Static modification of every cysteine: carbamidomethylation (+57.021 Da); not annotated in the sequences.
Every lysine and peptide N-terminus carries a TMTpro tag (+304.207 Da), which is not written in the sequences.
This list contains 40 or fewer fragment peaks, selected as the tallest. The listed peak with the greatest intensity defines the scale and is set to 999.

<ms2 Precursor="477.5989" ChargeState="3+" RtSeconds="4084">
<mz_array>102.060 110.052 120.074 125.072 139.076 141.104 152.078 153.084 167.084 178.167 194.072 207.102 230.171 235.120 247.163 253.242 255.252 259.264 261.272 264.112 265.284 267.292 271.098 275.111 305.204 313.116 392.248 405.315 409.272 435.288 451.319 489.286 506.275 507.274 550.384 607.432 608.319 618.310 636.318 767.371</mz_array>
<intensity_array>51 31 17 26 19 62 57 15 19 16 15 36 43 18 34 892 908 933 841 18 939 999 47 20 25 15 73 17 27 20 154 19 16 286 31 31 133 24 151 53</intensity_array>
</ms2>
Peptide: SDEMNVK
Probability: 90%
Molecular formula: C48[13C]14H105N11[15N]4O20S; Theoretical neutral mass: 1429.7732 Da; Bonds covered: 6 of 6; Organism: Cricetulus griseus; Residues whose order the peaks leave open: none
Identified fragments:
451.319 y1
550.384 y2
392.248 b1
507.274 b2
636.318 b3
767.371 b4
618.310 b3-H2O
608.319 a3

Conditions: Origin (species): Cricetulus griseus. Recorded for this sample: run type: fraction series; strain: CHO-K1 GS; material: cells; extract: tryptic peptides, high pH reversed-phase fraction; fraction: fraction 1. The proteins were cleaved with trypsin. MS used: timsTOF Pro.